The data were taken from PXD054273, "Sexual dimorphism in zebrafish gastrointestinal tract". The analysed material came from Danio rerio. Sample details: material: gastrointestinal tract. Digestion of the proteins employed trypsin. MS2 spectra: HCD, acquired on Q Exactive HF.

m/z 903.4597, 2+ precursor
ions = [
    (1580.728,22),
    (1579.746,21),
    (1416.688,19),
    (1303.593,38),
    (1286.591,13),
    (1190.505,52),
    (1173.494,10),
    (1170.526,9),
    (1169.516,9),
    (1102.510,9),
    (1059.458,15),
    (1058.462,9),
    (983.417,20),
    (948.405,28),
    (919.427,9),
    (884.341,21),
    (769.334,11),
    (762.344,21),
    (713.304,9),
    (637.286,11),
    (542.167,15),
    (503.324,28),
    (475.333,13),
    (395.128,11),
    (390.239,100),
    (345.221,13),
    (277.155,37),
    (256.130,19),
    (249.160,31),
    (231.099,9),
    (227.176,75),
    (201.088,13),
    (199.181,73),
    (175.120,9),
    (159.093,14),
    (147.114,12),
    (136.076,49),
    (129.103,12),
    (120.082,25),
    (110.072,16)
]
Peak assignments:
y7 762.344
y9 948.405
y11 1190.505
y12 1303.593
y13 1416.688
y14 1579.746
b2 227.176
b3 390.239
b4 503.324
y2-H2O 201.088
y10-H2O 1058.462
y11-NH3 1173.494
a2 199.181
TE internal 231.099
IY-CO internal 249.160
IY internal 277.155
imm H 110.072
imm F 120.082
imm Y 136.076
Putative peptide: IIYLLNQGEHFGTTEA (90%)
Calculated mass: 1804.8996 Da | Intensity explained: 70% | Bond coverage: 6 of 15 | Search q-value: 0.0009 | From protein: Coatomer subunit gamma-2 (copg2, Q9PUE4) | Specificity: one end was not made by the enzyme | Residues the ladder does not order: N6-Q7, G8-E9, H10-A16